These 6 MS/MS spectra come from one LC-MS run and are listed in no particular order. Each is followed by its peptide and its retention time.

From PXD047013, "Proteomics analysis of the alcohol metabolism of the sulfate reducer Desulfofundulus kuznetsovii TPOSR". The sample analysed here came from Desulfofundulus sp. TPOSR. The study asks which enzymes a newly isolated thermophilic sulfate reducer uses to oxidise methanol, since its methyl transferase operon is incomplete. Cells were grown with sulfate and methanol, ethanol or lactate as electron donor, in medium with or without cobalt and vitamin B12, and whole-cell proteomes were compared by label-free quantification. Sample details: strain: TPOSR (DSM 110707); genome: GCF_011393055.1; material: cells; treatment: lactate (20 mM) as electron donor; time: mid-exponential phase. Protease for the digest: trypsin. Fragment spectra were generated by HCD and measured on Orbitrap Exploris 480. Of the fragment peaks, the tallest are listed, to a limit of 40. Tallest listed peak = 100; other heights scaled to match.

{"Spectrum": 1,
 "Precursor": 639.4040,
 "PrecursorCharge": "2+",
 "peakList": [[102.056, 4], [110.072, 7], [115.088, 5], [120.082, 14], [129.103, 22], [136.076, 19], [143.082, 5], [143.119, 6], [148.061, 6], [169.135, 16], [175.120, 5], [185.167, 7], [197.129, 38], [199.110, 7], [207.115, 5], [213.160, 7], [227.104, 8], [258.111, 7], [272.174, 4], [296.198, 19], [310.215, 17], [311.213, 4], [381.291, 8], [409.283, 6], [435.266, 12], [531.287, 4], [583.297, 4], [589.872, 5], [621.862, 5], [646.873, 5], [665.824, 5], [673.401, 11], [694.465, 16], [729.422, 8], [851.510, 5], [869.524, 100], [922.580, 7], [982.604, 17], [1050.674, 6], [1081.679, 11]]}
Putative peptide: VPVLPVAVINTR, 90% / VPVLPVAVLNTR, 5%
Interpreted peaks (best match): [(169.135, "a2"), (175.120, "y1"), (185.167, "VL-CO internal"), (197.129, "b2"), (213.160, "VL internal"), (296.198, "b3"), (310.215, "PVL internal"), (381.291, "a4"), (409.283, "b4"), (435.266, "y8^2"), (589.872, "y11^2"), (673.401, "y6"), (851.510, "y8-H2O"), (869.524, "y8"), (982.604, "y9"), (1081.679, "y10")]
tR = 32.4 min

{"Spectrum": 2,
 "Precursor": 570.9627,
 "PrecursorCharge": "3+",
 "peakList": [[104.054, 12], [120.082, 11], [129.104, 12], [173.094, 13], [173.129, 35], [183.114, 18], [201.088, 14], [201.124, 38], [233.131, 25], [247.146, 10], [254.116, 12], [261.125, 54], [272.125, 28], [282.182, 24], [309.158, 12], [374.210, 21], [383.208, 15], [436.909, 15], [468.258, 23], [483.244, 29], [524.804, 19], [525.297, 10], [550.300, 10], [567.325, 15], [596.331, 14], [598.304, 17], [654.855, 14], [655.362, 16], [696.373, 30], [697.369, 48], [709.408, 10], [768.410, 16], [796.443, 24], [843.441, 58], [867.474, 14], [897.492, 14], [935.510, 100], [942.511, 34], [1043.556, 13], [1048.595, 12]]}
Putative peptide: EAAMPYLPELLGGHGR, 99%
Interpreted peaks: [(104.054, "M immonium"), (173.094, "a2"), (201.088, "b2"), (254.116, "b3-H2O"), (272.125, "b3"), (374.210, "PYL internal"), (468.258, "y9^2"), (483.244, "y5"), (524.804, "y10^2"), (596.331, "y6"), (654.855, "y12^2"), (655.362, "y12^2 M+1"), (709.408, "y7"), (935.510, "y9"), (1048.595, "y10")]
tR = 36.5 min

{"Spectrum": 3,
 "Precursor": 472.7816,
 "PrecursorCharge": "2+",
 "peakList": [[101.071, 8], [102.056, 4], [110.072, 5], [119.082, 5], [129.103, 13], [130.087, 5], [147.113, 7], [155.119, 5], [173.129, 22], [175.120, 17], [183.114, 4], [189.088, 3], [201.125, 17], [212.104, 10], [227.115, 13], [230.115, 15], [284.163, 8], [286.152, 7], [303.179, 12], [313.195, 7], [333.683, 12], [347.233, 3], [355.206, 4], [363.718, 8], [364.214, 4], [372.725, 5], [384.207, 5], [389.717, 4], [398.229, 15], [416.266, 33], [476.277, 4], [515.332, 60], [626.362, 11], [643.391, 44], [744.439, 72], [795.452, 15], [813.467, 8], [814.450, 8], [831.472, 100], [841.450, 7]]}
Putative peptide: ISTQVLQR, 99%
Interpreted peaks: [(101.071, "Q immonium"), (173.129, "a2"), (175.120, "y1"), (183.114, "b2-H2O"), (189.088, "ST internal"), (201.125, "b2"), (212.104, "TQ-H2O internal"), (230.115, "TQ internal"), (284.163, "b3-H2O"), (286.152, "y2-NH3"), (303.179, "y2"), (363.718, "y6-H2O^2"), (364.214, "y6-NH3^2"), (372.725, "y6^2"), (416.266, "y3"), (515.332, "y4"), (626.362, "y5-NH3"), (643.391, "y5"), (744.439, "y6"), (813.467, "y7-H2O"), (814.450, "y7-NH3"), (831.472, "y7")]
tR = 16.2 min

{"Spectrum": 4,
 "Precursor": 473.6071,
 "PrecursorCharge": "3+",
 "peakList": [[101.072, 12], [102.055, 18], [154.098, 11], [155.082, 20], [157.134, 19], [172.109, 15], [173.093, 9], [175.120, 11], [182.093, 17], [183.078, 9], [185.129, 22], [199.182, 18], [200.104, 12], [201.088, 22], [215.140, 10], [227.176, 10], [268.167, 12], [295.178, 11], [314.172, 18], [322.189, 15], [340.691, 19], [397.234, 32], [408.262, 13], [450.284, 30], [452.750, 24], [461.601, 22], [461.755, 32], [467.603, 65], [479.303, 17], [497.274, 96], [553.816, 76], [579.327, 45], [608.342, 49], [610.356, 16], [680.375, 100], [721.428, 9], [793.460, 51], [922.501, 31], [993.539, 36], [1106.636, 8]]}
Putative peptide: QAILAELTEKFR, 99%
Interpreted peaks: [(101.072, "a1"), (102.055, "E immonium"), (157.134, "AI-CO internal"), (172.109, "a2"), (173.093, "AE-CO internal"), (175.120, "y1"), (182.093, "b2-H2O"), (183.078, "b2-NH3"), (185.129, "AI internal"), (199.182, "IL-CO internal"), (200.104, "b2"), (201.088, "AE internal"), (215.140, "LT internal"), (227.176, "IL internal"), (295.178, "b3-H2O"), (314.172, "LAE internal"), (322.189, "y2"), (340.691, "y5^2"), (397.234, "y6^2"), (408.262, "b4-H2O"), (450.284, "y3"), (452.750, "y7-H2O^2"), (461.755, "y7^2"), (467.603, "precursor-H2O^3"), (479.303, "b5-H2O"), (497.274, "y8^2"), (553.816, "y9^2"), (579.327, "y4"), (608.342, "b6-H2O"), (610.356, "y10^2"), (680.375, "y5"), (721.428, "b7-H2O"), (793.460, "y6"), (922.501, "y7"), (993.539, "y8")]
tR = 36.3 min

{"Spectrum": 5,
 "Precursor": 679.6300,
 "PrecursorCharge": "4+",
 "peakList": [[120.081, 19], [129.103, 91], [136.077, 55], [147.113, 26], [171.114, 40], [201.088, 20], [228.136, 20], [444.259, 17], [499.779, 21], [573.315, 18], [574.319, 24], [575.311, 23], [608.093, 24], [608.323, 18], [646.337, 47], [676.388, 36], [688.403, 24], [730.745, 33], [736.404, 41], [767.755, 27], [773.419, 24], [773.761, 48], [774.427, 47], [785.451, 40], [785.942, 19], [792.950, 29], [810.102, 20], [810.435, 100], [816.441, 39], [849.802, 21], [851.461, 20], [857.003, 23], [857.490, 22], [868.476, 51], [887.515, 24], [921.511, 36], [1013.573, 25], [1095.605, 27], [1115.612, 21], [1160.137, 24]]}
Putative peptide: LGVQEYAIEKLGVEAVELKWGQGAK, 99%
Interpreted peaks: [(129.103, "y1-H2O"), (136.077, "Y immonium"), (147.113, "y1"), (171.114, "b2"), (444.259, "y8^2"), (499.779, "y9-H2O^2"), (646.337, "y6"), (736.404, "y14^2"), (773.419, "y21^3"), (773.761, "y21^3 M+1"), (774.427, "y7"), (792.950, "y15^2"), (857.003, "y16^2"), (887.515, "y8"), (921.511, "y17^2"), (1013.573, "y19^2"), (1115.612, "y10")]
tR = 42.1 min

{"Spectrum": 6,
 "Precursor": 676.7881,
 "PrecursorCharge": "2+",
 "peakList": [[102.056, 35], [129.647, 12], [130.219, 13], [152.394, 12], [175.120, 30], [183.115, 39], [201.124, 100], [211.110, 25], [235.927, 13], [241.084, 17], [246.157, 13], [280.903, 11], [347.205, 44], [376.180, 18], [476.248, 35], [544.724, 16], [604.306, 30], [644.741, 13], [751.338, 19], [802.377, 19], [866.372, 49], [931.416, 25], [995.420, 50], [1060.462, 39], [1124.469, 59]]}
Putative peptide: EVEEDM[+15.9949]QETAR, 99%
Interpreted peaks: [(102.056, "a1"), (175.120, "y1"), (201.124, "a2"), (211.110, "b2-H2O"), (246.157, "y2"), (347.205, "y3"), (376.180, "y6^2"), (476.248, "y4"), (604.306, "y5"), (751.338, "y6"), (802.377, "y7-CH4SO"), (866.372, "y7"), (931.416, "y8-CH4SO"), (995.420, "y8"), (1060.462, "y9-CH4SO"), (1124.469, "y9")]
tR = 8.4 min